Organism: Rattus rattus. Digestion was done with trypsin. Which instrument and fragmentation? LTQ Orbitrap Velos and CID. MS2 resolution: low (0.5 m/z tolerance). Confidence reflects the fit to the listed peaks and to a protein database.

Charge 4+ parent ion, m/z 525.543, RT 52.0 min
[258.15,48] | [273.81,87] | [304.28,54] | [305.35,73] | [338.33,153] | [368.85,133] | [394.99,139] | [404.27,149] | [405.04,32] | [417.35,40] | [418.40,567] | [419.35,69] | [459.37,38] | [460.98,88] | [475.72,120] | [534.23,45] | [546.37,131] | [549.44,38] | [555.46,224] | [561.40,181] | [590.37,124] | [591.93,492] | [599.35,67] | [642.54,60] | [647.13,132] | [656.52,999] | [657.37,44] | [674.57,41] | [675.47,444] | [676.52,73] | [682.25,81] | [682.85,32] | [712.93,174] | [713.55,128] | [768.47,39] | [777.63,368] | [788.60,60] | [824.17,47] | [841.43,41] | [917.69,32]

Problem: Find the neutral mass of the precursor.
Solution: Evaluating 4 × (m/z − 1.00728) gives 2098.143 Da.

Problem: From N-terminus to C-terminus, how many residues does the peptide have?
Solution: Peptide length = 12 residues.

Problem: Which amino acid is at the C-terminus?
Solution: R (arginine).

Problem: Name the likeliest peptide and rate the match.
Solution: (+304.21)-IQELEDM(+15.99)LAK(+304.21)ER
Reliability: firm
Competing matches: none found

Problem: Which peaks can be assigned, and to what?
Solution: 656.52 y8++, 418.40 b1, 591.93 y7++, 675.47 b3, 777.63 y10++, 561.40 y11+++, 712.93 y9++, 338.33 b3++, 404.27 y4++, 394.99 b4++ or y7+++, 368.85 y3++, 647.13 b8++, 546.37 b2, 590.37 b7++, 475.72 y9+++, 460.98 y5++, 273.81 b2++, 682.25 b9++, 676.52 b3 13C, 419.35 b1 13C, 788.60 b4, 304.28 y2, 534.23 y6++, 841.43 y11++, 768.47 y10-H2O++, 917.69 b5

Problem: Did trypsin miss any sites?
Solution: After K10; 1 in total.